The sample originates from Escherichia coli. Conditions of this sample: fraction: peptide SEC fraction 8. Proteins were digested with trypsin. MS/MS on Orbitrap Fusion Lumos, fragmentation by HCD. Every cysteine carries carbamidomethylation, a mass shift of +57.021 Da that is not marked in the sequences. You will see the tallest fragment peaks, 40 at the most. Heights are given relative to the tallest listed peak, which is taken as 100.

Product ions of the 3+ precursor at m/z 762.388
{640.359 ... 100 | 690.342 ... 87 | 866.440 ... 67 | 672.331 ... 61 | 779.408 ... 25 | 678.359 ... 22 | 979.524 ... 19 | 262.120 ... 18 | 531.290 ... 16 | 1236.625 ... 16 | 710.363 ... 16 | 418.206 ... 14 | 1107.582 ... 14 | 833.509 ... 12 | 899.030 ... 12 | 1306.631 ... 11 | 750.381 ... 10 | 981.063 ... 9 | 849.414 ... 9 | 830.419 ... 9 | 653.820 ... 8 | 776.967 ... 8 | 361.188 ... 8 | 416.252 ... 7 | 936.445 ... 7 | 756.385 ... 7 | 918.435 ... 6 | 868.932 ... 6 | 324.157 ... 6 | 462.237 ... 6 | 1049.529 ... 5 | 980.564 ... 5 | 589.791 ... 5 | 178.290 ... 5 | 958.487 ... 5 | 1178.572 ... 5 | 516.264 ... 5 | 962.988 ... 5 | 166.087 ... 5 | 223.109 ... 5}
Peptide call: FNVTTSAQSIEQLSTFLNER - 0.99
Modified residues: none | Molecular formula: C99H157N27O35 | Theoretical neutral mass: 2284.1335 Da | Explained intensity: 45% | Backbone bonds with an ion: 13 of 19 | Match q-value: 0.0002 | Species: Escherichia coli | Observed mass: 2284.142 Da | Residues the ladder does not order: F1-N2, T5-Q8, N18-R20
Marked peaks: 418.206 y3, 531.290 y4, 678.359 y5, 779.408 y6, 866.440 y7, 979.524 y8, 1107.582 y9, 1236.625 y10, 962.988 y17 2+, 262.120 b2, 361.188 b3, 462.237 b4, 849.414 b8, 936.445 b9, 1049.529 b10, 1178.572 b11, 1306.631 b12, 710.363 y12-NH3 2+, 918.435 b9-H2O, 756.385 parent-H2O 3+